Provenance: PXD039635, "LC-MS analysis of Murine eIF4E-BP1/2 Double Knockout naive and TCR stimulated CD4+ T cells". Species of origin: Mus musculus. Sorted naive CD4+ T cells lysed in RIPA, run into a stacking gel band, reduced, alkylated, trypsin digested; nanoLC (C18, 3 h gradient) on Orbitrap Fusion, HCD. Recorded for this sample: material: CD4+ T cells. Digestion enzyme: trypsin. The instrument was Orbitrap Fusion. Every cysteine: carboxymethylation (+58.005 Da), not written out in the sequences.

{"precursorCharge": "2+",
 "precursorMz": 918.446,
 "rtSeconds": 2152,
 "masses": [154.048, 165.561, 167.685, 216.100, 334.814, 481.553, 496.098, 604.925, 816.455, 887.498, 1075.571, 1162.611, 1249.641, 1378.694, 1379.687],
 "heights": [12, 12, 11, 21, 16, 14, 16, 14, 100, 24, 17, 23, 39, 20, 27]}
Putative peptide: ELSQESSSTAPGSEVTVK
Certainty: 0.90
Alternative assignments: none close
Monoisotopic mass: 1834.8796 Da
Explained intensity: 74%
Bonds covered: 6 of 17
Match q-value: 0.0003
Protein's organism: Mus musculus
Order not fixed by the main ion series: E1-Q4, S8-T9, P11-K18
Fragment ions:
816.46 y(8)
887.50 y(9)
1075.57 y(11)
1162.61 y(12)
1249.64 y(13)
1378.69 y(14)
216.10 int(SQ)
1379.69 y(14) M+1